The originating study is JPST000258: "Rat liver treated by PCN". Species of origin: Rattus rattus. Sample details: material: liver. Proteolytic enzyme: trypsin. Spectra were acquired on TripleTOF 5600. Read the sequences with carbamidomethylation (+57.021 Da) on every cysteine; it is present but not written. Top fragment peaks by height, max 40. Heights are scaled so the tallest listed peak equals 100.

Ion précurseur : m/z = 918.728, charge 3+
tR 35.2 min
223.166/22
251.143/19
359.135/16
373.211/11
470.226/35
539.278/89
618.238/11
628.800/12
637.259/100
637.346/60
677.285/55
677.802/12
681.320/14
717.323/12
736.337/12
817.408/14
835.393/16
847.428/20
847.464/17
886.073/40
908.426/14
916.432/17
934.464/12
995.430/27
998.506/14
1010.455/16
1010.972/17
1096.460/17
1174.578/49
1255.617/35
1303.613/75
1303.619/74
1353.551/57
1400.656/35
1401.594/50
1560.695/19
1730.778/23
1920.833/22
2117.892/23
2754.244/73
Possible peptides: {"HIKEEPLS[+79.9663]EEEPCTSTAVPS[+79.9663]PEK": "good, 90%"}
Formula: C110H178N28O48P2S
Explained intensity: 62%
Bonds covered: 7 of 22
Neutral mass: 2753.162 Da
Ion assignments:
373.211 → y3
637.259 → y5
736.337 → y6
908.426 → y8
995.430 → y9
1353.551 → y12
677.285 → y12++
847.464 → b7
1401.594 → b11
2117.892 → b18
539.278 → y5-H3PO4
998.506 → y10-H3PO4
1255.617 → y12-H3PO4
1174.578 → b10-H3PO4
1303.619 → b11-H3PO4
1400.656 → b12-H3PO4
1560.695 → b13-H3PO4
1920.833 → b17-H3PO4
1010.455 → b18-H3PO4++
886.073 → prec-H3PO4+++
359.135 → PCT internal